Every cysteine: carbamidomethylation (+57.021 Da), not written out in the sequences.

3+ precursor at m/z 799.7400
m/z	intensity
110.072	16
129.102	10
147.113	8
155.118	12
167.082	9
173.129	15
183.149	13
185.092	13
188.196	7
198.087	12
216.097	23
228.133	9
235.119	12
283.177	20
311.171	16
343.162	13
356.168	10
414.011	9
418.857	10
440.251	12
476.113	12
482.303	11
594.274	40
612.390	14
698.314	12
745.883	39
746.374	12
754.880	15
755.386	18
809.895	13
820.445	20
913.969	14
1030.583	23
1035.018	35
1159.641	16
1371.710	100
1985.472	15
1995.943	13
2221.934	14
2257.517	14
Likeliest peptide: AGSINEVAFHPDEPIIISASSDK
Confidence: 90%
Competing matches: -
Mods: none
Monoisotopic mass: 2396.1860 Da
Precursor mass error: +5.1 ppm
Explained intensity: 62%
Bonds covered: 9 of 22
Labelled peaks: 147.113: y1 | 594.274: y6 | 820.445: y8 | 1030.583: y10 | 1159.641: y11 | 1371.710: y13 | 754.880: y14++ | 1035.018: y19++ | 216.097: b3 | 129.102: y1-H2O | 745.883: y14-H2O++ | 746.374: y14-NH3++ | 198.087: b3-H2O | 311.171: b4-H2O | 228.133: internal-IN | 235.119: internal-HP | 343.162: internal-NEV | 110.072: immonium H | 755.386: y14++ isotope

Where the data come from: Organism: Homo sapiens. How were the ions fragmented? By HCD.